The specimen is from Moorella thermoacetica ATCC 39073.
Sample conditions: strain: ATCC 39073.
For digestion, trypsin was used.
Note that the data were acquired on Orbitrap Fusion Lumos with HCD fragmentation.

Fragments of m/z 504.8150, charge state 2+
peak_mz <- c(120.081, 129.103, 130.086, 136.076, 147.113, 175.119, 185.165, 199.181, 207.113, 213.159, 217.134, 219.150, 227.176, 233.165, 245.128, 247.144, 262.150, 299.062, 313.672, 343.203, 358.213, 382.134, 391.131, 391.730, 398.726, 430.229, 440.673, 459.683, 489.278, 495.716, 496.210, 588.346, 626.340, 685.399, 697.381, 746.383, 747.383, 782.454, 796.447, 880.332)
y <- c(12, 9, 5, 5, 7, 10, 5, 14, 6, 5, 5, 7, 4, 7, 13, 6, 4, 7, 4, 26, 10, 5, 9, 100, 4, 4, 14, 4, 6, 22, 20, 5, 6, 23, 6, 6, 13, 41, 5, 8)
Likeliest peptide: ILPPQVVSR (prob. 99%)
Mods: none | Elemental formula: C46H81N13O12 | Monoisotopic mass: 1007.6128 Da | Precursor error: +2.7 ppm | Bonds covered: 5 of 8 | Observed mass: 1007.615 Da | Order taken from the database: Q5-V7
Peak assignments: 391.730 -> y7++, 782.454 -> y7, 343.203 -> y6++, 685.399 -> y6, 199.181 -> a2, 175.119 -> y1, 588.346 -> y5, 227.176 -> b2, 262.150 -> y2